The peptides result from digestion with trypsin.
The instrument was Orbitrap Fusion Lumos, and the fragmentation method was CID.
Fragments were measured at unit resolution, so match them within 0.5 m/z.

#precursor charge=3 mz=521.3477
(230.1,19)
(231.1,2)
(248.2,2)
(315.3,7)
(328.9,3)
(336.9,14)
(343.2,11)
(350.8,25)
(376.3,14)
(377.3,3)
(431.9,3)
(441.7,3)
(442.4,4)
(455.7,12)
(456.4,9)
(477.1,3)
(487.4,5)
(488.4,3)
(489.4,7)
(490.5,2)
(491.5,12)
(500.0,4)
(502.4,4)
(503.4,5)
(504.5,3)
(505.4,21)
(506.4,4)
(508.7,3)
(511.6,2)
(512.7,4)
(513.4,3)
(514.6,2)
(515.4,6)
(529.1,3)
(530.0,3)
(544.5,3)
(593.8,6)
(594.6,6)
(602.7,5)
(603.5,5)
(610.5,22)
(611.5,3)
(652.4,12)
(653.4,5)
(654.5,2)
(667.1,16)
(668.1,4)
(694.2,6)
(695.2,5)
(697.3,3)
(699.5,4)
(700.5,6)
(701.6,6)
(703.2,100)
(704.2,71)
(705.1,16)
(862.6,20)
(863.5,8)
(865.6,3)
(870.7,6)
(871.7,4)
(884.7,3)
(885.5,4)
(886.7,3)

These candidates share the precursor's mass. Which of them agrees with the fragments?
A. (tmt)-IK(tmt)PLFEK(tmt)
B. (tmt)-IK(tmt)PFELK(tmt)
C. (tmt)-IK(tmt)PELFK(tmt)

Candidate A: (tmt)-IK(tmt)PLFEK(tmt). Ion types: b and y; matched: 12 for A, 9 for B and 8 for C.

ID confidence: probable, 95%
Fragment ions: 315.3 -> a1; 343.2 -> b1; 350.8 -> b2^2; 376.3 -> y1; 377.3 -> y1 M+1; 431.9 -> y5^2; 455.7 -> b4^2; 505.4 -> y2; 506.4 -> y2 M+1; 610.5 -> y6^2; 652.4 -> y3; 653.4 -> y3 M+1; 700.5 -> b2; 862.6 -> y5; 863.5 -> y5 M+1